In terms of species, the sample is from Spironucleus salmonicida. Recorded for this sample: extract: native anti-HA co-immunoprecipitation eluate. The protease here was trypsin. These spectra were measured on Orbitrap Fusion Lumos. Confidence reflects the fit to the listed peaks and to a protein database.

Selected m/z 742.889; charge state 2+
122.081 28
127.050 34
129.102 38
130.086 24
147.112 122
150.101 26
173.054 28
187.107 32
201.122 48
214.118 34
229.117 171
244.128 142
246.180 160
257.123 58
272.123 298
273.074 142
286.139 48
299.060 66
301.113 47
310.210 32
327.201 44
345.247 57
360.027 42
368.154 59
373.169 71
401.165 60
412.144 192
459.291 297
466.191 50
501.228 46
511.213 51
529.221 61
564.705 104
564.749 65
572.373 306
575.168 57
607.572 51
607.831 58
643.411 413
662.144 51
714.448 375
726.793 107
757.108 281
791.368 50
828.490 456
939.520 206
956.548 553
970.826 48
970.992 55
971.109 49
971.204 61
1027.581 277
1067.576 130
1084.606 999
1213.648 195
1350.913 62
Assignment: GDVEGAQNAALNVVK
Confidence: 0.99
Modified residues: none; Formula: C62H105N19O23; Explained intensity: 76%; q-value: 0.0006; Protein's organism: Spironucleus salmonicida; Neutral mass: 1483.763 Da
Matched peaks:
147.112 → y1
246.180 → y2
345.247 → y3
459.291 → y4
572.373 → y5
643.411 → y6
714.448 → y7
828.490 → y8
956.548 → y9
1027.581 → y10
1084.606 → y11
1213.648 → y12
173.054 → b2
272.123 → b3
401.165 → b4
529.221 → b6
129.102 → y1-H2O
130.086 → y1-NH3
939.520 → y9-NH3
1067.576 → y11-NH3
511.213 → b6-H2O
244.128 → a3
373.169 → a4
501.228 → a6
201.122 → internal VE-CO
214.118 → internal NV
229.117 → internal VE
257.123 → internal GAQ
286.139 → internal VEG
327.201 → internal LNV